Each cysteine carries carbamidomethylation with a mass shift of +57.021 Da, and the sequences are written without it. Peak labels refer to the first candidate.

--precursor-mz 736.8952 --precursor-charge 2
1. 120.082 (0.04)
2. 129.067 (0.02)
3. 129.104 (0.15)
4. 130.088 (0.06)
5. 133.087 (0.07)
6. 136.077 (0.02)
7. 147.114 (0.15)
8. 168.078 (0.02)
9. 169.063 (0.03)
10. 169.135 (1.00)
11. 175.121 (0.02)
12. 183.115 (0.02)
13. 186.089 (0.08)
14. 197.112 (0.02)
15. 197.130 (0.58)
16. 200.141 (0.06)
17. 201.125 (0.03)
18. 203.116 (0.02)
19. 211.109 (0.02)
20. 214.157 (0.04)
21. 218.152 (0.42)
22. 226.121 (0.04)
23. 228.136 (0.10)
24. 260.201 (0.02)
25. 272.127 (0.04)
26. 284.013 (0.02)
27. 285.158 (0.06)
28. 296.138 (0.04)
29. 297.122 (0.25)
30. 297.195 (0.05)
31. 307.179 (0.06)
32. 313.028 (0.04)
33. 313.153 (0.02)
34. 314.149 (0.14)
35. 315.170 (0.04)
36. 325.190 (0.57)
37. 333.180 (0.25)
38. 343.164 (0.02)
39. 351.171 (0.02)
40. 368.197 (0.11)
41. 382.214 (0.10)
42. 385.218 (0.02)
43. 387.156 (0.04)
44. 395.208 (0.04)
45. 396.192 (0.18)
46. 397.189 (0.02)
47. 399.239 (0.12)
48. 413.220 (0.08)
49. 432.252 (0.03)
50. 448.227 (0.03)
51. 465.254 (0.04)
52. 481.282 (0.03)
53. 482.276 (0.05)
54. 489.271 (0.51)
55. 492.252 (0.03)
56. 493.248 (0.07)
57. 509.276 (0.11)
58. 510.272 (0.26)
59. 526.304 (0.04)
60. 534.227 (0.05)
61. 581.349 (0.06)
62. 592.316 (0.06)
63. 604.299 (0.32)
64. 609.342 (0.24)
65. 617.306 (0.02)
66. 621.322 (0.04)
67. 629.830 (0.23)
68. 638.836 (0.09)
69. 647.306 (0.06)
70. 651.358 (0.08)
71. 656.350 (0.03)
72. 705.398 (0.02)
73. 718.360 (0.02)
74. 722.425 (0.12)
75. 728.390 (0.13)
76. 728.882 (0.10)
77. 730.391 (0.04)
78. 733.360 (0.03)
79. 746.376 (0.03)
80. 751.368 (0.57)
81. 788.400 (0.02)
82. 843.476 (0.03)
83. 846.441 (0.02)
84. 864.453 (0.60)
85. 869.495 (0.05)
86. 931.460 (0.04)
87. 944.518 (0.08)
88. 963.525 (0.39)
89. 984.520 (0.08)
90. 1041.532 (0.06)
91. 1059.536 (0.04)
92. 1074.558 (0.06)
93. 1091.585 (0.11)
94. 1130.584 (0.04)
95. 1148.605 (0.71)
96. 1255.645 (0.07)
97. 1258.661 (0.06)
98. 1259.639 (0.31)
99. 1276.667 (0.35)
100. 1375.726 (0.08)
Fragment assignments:
  147.114 y1+ +K
  218.152 y2+ +A
  333.180 y3+ +D
  432.252 y4+ +V
  489.271 y5+ +G
  604.299 y6+ +D
  751.368 y7+ +F
  864.453 y8+ +L
  963.525 y9+ +V
  1091.585 y10+ +Q
  1148.605 y11+ +G
  1276.667 y12+ +Q
  638.836 y12++
  1375.726 y13+ +V
  197.130 b2+ +PV
  325.190 b3+ +Q
  382.214 b4+ +G
  510.272 b5+ +Q
  609.342 b6+ +V
  722.425 b7+ +L
  869.495 b8+ +F
  984.520 b9+ +D
  1255.645 b12+ +GVD
  129.104 y1-H2O+
  130.088 y1-NH3+
  200.141 y2-H2O+
  201.125 y2-NH3+
  315.170 y3-H2O+
  733.360 y7-H2O+
  846.441 y8-H2O+
  1074.558 y10-NH3+
  1130.584 y11-H2O+
  1258.661 y12-H2O+
  1259.639 y12-NH3+
  629.830 y12-H2O++
  307.179 b3-H2O+
  493.248 b5-NH3+
  592.316 b6-NH3+
  705.398 b7-NH3+
  169.135 a2+
  297.195 a3+
  482.276 a5+
  581.349 a6+
  728.390 p-NH3++
  186.089 internal-QG
  228.136 internal-VQ
  272.127 internal-DGV
  285.158 internal-VQG
  314.149 internal-QGQ
  343.164 internal-GVDA
  387.156 internal-DGVD
  413.220 internal-VQGQ
  120.082 immonium F
Putative peptide: PVQGQVLFDGVDAK (99%)
Modified residues: none; Bonds covered: 13 of 13; Source protein: ATP-binding cassette sub-family B member 5 (ABCB5, Q2M3G0); Position in protein: 1069-1082; Protein's organism: Homo sapiens

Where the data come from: Taxonomy: Homo sapiens. MS/MS fragmentation: HCD.